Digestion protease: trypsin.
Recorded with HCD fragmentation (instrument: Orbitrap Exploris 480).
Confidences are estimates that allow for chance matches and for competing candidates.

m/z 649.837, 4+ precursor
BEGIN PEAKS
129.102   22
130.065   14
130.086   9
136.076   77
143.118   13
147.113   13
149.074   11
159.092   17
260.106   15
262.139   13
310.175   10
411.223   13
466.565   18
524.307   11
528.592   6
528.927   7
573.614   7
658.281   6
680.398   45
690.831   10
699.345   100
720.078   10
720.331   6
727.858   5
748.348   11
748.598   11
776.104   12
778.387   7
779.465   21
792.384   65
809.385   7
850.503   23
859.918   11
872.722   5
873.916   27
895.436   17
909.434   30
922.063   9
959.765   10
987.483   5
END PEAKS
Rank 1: IRHHNYARSFDWYAVGVLTYK
Probability correct: 0.99
Close rivals: none close
Formula: C122H174N34O30
Backbone bonds with an ion: 10 of 20
Precursor neutral mass: 2595.319 Da
Order taken from the database: I1-D11
Peak labels:
BEGIN PEAKS
129.102   22 <y1-18>
130.065   14 <?>
130.086   9 <y1-17>
136.076   77 <imm. Y>
143.118   13 <?>
147.113   13 <y1>
149.074   11 <?>
159.092   17 <imm. W>
260.106   15 <?>
262.139   13 <?>
310.175   10 <y2>
411.223   13 <y3>
466.565   18 <b11(3+)>
524.307   11 <y4>
528.592   6 <b12(3+)>
528.927   7 <b12(3+) M+1>
573.614   7 <?>
658.281   6 <?>
680.398   45 <y6>
690.831   10 <b11-17(2+)>
699.345   100 <b11(2+)>
720.078   10 <?>
720.331   6 <?>
727.858   5 <?>
748.348   11 <?>
748.598   11 <?>
776.104   12 <?>
778.387   7 <?>
779.465   21 <y7>
792.384   65 <b12(2+)>
809.385   7 <?>
850.503   23 <y8>
859.918   11 <?>
872.722   5 <?>
873.916   27 <b13(2+)>
895.436   17 <?>
909.434   30 <b14(2+)>
922.063   9 <?>
959.765   10 <?>
987.483   5 <b16(2+)>
END PEAKS